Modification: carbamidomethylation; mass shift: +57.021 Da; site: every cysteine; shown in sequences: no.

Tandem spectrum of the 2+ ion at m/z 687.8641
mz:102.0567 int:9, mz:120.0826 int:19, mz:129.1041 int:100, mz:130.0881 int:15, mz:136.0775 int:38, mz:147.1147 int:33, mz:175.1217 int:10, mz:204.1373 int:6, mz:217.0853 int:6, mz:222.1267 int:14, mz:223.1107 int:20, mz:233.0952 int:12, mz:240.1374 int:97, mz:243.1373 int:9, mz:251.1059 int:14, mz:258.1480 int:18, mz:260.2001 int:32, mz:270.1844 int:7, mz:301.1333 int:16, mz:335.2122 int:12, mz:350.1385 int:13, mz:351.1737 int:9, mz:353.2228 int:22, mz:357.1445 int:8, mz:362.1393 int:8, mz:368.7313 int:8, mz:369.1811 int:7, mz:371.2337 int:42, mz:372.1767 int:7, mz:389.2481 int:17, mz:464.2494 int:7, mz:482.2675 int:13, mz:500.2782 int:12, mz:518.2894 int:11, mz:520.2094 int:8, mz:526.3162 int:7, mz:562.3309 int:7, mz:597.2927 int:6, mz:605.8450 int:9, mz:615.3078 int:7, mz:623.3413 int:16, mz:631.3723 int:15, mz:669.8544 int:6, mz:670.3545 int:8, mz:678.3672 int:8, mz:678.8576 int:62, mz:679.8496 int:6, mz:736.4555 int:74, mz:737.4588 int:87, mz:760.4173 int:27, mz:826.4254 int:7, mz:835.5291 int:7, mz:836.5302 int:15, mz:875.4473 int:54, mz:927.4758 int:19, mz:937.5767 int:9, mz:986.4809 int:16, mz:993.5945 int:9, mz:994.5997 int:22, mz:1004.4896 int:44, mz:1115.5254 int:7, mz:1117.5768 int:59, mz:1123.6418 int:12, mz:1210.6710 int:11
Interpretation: EKLEN[Deamidated]ELEELK
Certainty: very high
PTMs: deamidation on N5 | Error: +15.3 ppm | Explained intensity: 57% | Cleavages seen: 10 of 10 | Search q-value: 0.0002 | Source protein: Transcription elongation factor GreA (greA, A0A2R8A0Z4) | Position in protein: 14-24 | Species: Carnobacterium divergens
Annotation:
102.0567 → a1+
129.1041 → y1-H2O+
130.0881 → y1-NH3+
147.1147 → y1+
240.1374 → b2-H2O+
243.1373 → internal LE
258.1480 → b2+
260.2001 → y2+
353.2228 → b3-H2O+
371.2337 → b3+
389.2481 → y3+
482.2675 → b4-H2O+
500.2782 → b4+
518.2894 → y4+
597.2927 → b5-H2O+
615.3078 → b5+
623.3413 → y10++
631.3723 → y5+
678.8576 → p-H2O++
760.4173 → y6+
875.4473 → y7+
986.4809 → b8+
1004.4896 → y8+
1115.5254 → b9+
1117.5768 → y9+

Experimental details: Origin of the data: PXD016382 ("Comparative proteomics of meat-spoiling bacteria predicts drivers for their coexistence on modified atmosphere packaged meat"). Sample details: material: bacterial cells; medium: meat simulation medium; time: exponential growth phase. Proteins were digested with trypsin. How were the spectra acquired? On Q Exactive HF-X, using HCD.